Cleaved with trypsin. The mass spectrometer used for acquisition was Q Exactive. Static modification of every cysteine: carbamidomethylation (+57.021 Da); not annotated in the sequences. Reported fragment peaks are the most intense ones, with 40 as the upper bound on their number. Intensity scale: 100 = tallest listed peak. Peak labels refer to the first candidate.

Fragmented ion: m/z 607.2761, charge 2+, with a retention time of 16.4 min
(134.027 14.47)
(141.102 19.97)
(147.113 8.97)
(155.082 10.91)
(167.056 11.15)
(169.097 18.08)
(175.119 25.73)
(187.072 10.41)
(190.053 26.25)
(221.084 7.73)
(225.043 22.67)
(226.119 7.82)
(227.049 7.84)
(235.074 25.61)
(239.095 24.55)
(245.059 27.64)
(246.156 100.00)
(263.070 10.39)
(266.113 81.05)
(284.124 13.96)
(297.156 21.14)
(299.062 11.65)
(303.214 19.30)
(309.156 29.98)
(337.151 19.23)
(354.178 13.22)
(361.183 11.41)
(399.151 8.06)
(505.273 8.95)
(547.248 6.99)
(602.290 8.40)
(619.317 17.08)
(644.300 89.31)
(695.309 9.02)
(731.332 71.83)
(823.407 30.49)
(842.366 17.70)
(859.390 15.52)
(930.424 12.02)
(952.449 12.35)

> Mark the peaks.
internal PA-CO 141.102, internal GP 155.082, internal PA 169.097, y(1) 175.119, b(2) 187.072, internal GPA 226.119, y(2) 246.156, b(3)-H2O 266.113, b(3) 284.124, internal PAQ 297.156, b(4)-H2O 337.151, internal GPAQ 354.178, y(3) 361.183, internal PGED 399.151, y(5) 547.248, y(6) 644.300, y(7) 731.332, y(8)-NH3 842.366, y(8) 859.390, y(9) 930.424

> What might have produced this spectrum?
EGPAQSPGEDAR [almost certain, 99%]